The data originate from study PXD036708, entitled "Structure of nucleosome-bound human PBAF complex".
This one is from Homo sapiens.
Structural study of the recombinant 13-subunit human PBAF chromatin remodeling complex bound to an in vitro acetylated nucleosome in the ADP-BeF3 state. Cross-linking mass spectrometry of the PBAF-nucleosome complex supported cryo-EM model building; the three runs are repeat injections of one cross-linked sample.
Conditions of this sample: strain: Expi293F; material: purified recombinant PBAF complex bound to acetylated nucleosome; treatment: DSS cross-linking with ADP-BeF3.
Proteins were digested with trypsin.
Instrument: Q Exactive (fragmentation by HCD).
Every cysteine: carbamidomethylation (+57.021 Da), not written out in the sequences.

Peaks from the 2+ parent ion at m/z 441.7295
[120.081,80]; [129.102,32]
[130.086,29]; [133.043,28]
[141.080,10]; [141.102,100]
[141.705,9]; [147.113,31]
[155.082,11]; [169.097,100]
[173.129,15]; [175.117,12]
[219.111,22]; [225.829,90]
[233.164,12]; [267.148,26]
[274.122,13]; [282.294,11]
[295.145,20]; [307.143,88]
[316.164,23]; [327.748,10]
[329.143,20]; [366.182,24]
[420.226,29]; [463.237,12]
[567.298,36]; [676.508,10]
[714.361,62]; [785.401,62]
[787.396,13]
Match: PAFFLCK
How sure: high
Could also be: -
Chemical formula: C43H63N9O9S
Calculated mass: 881.4469 Da
Intensity explained: 79%
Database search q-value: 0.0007
Precursor neutral mass: 881.444 Da
Specificity: one end was not made by the enzyme
Residues the ladder does not order: none
Fragment assignments: {"120.081": "imm F", "129.102": "y1-H2O", "130.086": "y1-NH3", "133.043": "imm C(cam)", "141.102": "a2", "147.113": "y1", "169.097": "b2", "219.111": "internal-AF", "267.148": "internal-FF-CO", "274.122": "internal-LC", "295.145": "internal-FF", "307.143": "y2", "316.164": "b3", "366.182": "internal-AFF", "420.226": "y3", "463.237": "b4", "567.298": "y4", "714.361": "y5", "785.401": "y6"}